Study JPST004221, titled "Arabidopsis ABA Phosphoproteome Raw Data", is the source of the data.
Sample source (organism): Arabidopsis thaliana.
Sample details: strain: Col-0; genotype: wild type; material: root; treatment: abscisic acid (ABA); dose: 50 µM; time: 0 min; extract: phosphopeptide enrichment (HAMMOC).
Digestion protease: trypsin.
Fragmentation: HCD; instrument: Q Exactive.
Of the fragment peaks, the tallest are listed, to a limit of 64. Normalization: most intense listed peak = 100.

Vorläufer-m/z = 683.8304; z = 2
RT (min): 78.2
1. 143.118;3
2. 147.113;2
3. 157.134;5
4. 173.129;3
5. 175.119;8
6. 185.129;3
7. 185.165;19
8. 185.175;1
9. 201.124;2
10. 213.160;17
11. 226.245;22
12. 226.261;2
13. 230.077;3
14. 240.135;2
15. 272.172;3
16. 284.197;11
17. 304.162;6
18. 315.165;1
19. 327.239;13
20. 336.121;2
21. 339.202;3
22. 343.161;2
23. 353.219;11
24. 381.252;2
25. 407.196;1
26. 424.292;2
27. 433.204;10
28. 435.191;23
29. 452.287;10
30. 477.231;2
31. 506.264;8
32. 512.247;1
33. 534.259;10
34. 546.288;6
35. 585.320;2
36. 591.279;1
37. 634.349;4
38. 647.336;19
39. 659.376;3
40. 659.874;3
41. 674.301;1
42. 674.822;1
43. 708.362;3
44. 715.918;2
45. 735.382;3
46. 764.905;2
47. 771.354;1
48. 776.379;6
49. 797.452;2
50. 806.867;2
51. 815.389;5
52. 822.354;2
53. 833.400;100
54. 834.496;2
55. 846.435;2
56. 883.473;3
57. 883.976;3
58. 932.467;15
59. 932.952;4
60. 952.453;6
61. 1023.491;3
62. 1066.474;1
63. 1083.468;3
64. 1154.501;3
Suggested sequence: VIAC[Trioxidation]VGETLEER
Est. probability: 0.90
Close rivals: none
PTMs: trioxidation on C4
Formula: C55H95N15O23S
Theoretical neutral mass: 1365.6446 Da
Matched intensity: 66%
Backbone bonds with an ion: 10 of 11
Protein match: Triosephosphate isomerase, cytosolic (CTIMC, P48491)
Taxon: Arabidopsis thaliana
Fragment ions: 157.134 is internal IA-CO, 175.119 is y1, 185.129 is internal IA, 185.165 is a2, 213.160 is b2, 284.197 is b3, 304.162 is y2, 336.121 is internal IAC[Trioxidation], 407.196 is a4, 433.204 is y3, 435.191 is b4, 506.264 is a5, 534.259 is b5, 546.288 is y4, 591.279 is b6, 647.336 is y5, 674.822 is p-H2O^2+, 776.379 is y6, 815.389 is y7-H2O, 833.400 is y7, 932.467 is y8, 1083.468 is y9, 1154.501 is y10